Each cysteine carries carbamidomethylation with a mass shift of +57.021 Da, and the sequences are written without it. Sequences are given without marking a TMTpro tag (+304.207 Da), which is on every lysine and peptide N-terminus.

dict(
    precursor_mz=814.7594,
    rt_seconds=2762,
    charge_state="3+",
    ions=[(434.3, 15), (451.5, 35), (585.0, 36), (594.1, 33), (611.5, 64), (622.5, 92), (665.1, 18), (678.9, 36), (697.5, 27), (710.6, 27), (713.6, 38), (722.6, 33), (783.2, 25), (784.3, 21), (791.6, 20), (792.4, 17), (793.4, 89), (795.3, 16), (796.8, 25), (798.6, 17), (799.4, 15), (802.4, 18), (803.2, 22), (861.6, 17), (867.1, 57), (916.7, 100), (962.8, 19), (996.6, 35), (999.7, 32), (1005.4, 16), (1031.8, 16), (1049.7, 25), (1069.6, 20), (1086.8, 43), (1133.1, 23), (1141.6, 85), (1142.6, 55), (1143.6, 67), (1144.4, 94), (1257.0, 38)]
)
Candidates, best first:
#1 EALSGVTSHGLSCEVCK	0.99
Calculated monoisotopic mass: 2441.2540 Da
Precursor error: +1.0 ppm
Backbone bonds with an ion: 12 of 16
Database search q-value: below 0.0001
Precursor neutral mass: 2441.256 Da
Order not shown by the fragments: A2-V6
Marked peaks: {"y1": 451.5, "y2": 611.5, "y3": 710.6, "y5": 999.7, "y6": 1086.8, "y8": 1257.0, "y9^2+": 697.5, "y11^2+": 791.6, "y16^2+": 1005.4, "b1": 434.3, "b6": 861.6, "b7": 962.8, "b8": 1049.7, "b9^2+": 594.1, "b10^2+": 622.5, "b11^2+": 678.9, "b12^2+": 722.6, "b13^2+": 802.4, "b14^2+": 867.1, "b15^2+": 916.7, "b16^2+": 996.6, "y6-NH3": 1069.6, "b8-H2O": 1031.8, "b12-H2O^2+": 713.6}

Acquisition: Organism of origin: Homo sapiens. Recorded for this sample: strain: Ramos; material: cells. Protease used: trypsin. Note that fragmentation was by CID. MS2 resolution: low (0.5 m/z tolerance).